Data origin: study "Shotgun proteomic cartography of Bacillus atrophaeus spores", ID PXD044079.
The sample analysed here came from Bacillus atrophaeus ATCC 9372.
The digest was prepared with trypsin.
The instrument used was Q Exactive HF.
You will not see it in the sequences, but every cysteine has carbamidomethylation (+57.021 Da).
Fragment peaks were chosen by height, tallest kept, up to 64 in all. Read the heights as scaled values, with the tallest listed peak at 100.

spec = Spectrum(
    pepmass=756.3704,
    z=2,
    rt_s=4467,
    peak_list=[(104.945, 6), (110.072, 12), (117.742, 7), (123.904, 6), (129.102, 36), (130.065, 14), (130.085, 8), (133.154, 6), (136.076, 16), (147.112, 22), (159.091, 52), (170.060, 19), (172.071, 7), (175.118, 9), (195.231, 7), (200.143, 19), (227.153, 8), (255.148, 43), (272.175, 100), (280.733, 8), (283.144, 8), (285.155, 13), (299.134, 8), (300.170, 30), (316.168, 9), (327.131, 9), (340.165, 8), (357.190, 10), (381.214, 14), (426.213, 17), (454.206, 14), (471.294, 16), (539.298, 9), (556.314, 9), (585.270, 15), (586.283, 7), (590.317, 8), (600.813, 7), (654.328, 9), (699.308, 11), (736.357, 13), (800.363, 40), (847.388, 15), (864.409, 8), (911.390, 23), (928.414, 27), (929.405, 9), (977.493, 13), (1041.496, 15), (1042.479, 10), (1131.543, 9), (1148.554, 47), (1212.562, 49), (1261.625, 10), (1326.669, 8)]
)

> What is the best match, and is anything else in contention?
WLGNLQTNGM[+15.9949]YAK (prob. 0.99)

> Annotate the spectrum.
y1-18 129.102, y1-17 130.085, imm(Y) 136.076, y1 147.112, imm(W) 159.091, int(GN) 172.071, a2 272.175, int(LGN) 285.155, b2 300.170, b3 357.190, y3 381.214, b4-17 454.206, y5 585.270, y12-18^2 654.328, y6 699.308, y7-64 736.357, y7 800.363, y8-17 911.390, y8 928.414, y9 1041.496, b10 1131.543, y11 1212.562

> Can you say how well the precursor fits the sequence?
m/z (calc) = 756.3692; error = +1.6 ppm.

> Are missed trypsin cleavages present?
No, none.

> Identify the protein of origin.
Bifunctional cytochrome P450/NADPH--P450 reductase (BATR1942_01195, A0ABN3Z921), residues 1043 to 1055.

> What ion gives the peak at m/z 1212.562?
Peak at m/z 1212.562, assigned y11: the last 11 residues (GNLQTNGMYAK), charge 1+.